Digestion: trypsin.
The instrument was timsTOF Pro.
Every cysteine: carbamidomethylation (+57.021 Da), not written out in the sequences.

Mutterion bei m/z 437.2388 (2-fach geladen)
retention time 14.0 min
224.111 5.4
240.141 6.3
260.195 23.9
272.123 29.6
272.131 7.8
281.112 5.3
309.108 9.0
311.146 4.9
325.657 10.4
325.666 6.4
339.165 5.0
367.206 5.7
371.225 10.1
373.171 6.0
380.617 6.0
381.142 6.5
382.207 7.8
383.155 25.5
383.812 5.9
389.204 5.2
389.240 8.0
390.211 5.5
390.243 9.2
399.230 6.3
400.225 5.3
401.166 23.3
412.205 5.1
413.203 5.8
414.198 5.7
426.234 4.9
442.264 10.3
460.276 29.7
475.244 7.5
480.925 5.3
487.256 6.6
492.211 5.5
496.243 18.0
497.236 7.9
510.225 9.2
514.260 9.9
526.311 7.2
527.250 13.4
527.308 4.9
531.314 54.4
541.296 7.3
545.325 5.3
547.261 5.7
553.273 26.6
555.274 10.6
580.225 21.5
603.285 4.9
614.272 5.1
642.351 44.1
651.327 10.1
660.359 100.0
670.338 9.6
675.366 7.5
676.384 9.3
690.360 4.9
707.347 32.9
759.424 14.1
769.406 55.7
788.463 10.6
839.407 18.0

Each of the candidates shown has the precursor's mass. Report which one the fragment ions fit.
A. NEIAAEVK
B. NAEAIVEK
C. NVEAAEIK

Best fit: C
The counts of b and y ions that match are 1 for A, 1 for B and 8 for C.

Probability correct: 99%
Peaks accounted for: 260.195 is y2 | 389.240 is y3 | 460.276 is y4 | 531.314 is y5 | 660.359 is y6 | 759.424 is y7 | 414.198 is b4 | 614.272 is b6 | 371.225 is y3-H2O | 442.264 is y4-H2O | 642.351 is y6-H2O | 272.123 is internal EAA | 401.166 is internal EAAE